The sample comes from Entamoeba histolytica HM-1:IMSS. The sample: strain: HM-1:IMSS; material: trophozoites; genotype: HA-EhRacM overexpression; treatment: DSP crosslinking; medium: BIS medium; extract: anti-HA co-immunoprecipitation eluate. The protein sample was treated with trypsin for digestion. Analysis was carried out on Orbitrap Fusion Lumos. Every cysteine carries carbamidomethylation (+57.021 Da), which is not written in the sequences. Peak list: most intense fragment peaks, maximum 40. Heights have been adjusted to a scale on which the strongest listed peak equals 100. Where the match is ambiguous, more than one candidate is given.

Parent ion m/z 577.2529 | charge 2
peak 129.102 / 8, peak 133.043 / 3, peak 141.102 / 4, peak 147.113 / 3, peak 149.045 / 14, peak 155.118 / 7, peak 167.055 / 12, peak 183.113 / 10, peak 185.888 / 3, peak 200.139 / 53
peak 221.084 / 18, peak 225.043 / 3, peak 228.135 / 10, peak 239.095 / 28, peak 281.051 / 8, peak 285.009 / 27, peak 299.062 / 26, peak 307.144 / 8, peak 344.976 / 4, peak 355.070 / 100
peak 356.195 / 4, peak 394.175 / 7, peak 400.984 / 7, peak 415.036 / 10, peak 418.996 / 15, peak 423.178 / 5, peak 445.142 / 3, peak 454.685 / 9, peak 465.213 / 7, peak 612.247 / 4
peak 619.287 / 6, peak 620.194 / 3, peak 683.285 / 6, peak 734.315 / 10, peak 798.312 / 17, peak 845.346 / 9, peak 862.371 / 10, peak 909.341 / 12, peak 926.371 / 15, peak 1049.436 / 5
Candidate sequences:
* NLQDAM[Oxidation]ASCK | very high
Modified residues: oxidation on M6 | Calculated monoisotopic mass: 1152.4903 Da | Explained intensity: 38% | Bonds covered: 8 of 9 | From protein: T-complex protein 1 subunit gamma (EHI_158250, C4M2E4) | Residues whose order the peaks leave open: N1-L2
Annotated peaks: 129.102 -> y1-H2O, 133.043 -> imm(C(cam)), 147.113 -> y1, 200.139 -> a2, 228.135 -> b2, 307.144 -> y2, 356.195 -> b3, 394.175 -> y3, 454.685 -> y8-H2O²⁺, 465.213 -> y4, 612.247 -> y5, 619.287 -> y6-CH4SO, 683.285 -> y6, 734.315 -> y7-CH4SO, 798.312 -> y7, 862.371 -> y8-CH4SO, 909.341 -> y8-NH3, 926.371 -> y8